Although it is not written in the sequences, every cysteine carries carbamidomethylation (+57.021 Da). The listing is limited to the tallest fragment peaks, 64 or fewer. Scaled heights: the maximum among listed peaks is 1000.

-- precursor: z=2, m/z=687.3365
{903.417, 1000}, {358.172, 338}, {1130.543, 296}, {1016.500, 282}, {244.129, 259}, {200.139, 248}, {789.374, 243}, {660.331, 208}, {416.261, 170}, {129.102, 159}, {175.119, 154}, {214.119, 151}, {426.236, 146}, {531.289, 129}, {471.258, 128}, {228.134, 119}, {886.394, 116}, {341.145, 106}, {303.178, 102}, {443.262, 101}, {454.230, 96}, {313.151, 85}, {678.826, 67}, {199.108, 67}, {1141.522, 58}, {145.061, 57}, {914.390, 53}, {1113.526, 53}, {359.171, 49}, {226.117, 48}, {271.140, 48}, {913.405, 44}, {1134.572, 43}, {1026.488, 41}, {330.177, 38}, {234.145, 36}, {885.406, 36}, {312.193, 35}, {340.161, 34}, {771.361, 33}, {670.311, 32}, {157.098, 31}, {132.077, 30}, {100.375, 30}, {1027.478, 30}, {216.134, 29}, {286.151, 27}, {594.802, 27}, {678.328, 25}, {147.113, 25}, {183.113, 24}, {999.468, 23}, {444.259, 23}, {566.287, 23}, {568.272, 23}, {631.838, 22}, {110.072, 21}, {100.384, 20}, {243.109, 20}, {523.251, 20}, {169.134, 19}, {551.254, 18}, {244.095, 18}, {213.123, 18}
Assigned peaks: [(175.119, "y1"), (303.178, "y2"), (416.261, "y3"), (531.289, "y4"), (660.331, "y5"), (789.374, "y6"), (903.417, "y7"), (1016.500, "y8"), (1130.543, "y9"), (145.061, "b2"), (244.129, "b3"), (358.172, "b4"), (471.258, "b5"), (286.151, "y2-NH3"), (771.361, "y6-H2O"), (885.406, "y7-H2O"), (886.394, "y7-NH3"), (999.468, "y8-NH3"), (1113.526, "y9-NH3"), (226.117, "b3-H2O"), (340.161, "b4-H2O"), (341.145, "b4-NH3"), (454.230, "b5-NH3"), (568.272, "b6-NH3"), (216.134, "a3"), (330.177, "a4"), (443.262, "a5"), (678.328, "parent-H2O++"), (678.826, "parent-NH3++"), (129.102, "GV-CO internal"), (157.098, "GV internal"), (200.139, "NI-CO internal"), (214.119, "VN internal"), (228.134, "NI internal"), (244.095, "NE internal"), (271.140, "GVN internal")]
Proposed peptide: SGVNINEEDIQR (99%)
Mass error: +0.1 ppm | Bond coverage: 10 of 11 | Taxon: Psylliodes chrysocephalus | Neutral mass: 1372.658 Da

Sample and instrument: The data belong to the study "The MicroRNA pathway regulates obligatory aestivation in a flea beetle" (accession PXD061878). Sample species: Psylliodes chrysocephalus. Conditions of this sample: material: whole body, adult females (pool of 4). Digestion enzyme: trypsin. Instrument = Q Exactive; fragmentation = HCD.